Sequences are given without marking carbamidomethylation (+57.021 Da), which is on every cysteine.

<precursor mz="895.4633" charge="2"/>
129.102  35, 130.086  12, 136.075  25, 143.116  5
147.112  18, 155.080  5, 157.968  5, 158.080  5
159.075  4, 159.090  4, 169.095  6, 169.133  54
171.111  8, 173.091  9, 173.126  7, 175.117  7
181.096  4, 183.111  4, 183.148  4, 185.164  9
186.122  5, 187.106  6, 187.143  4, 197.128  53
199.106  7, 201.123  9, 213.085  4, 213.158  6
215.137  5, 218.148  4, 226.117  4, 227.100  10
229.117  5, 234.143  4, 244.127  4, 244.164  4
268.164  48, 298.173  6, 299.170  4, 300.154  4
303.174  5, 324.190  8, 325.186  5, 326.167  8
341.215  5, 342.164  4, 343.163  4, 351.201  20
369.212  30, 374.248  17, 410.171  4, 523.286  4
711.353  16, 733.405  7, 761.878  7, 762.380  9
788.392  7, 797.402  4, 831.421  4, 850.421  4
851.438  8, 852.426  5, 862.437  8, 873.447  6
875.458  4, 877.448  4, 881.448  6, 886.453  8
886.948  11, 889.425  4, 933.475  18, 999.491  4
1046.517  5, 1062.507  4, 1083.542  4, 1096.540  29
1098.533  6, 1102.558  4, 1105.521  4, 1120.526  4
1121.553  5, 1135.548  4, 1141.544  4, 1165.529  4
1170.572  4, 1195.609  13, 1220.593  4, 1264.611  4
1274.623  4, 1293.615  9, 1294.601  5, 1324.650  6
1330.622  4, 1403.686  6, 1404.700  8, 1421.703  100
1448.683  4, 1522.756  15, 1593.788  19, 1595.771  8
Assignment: PVATPEVYAQ[Deamidated]MIDRAK [medium, 70%] / PVATPEVYAQ[Deamidated]MLDRAK [very low, 25%]
Leucine and isoleucine cannot be told apart here.
Observed mass: 1788.912 Da
Marked peaks (best match):
y1 +K 147.11
y2 +A 218.15
y3 +R 374.25
y6 +MID 733.41
y7 +Q[Deamidated] 862.44
y8 +A 933.48
y9 +Y 1096.54
y10 +V 1195.61
y11 +E 1324.65
y12 +P 1421.70
y12 2+ 711.35
y13 +T 1522.76
y13 2+ 761.88
y14 +A 1593.79
y14 2+ 797.40
b2 +PV 197.13
b3 +A 268.16
b4 +T 369.21
y1-H2O 129.10
y1-NH3 130.09
y2-NH3 201.12
y12-H2O 1403.69
y14-H2O 2+ 788.39
b4-H2O 351.20
a2 169.13
a4 341.22
prec-H2O 2+ 886.45
prec-NH3 2+ 886.95
int VA-CO 143.12
int AT-H2O 155.08
int VA 171.11
int AT 173.09
int TP-H2O 181.10
int TP 199.11
int PE 227.10
int EV 229.12
int PEV 326.17
immonium Y 136.08
y13 2+ iso1 762.38
y12-H2O iso1 1404.70

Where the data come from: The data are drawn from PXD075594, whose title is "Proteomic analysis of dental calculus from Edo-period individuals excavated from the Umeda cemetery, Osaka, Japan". Recorded for this sample: organism: Homo sapiens; material: dental calculus (archaeological). Proteolysis was carried out with trypsin. Data were collected with HCD fragmentation on Q Exactive Plus.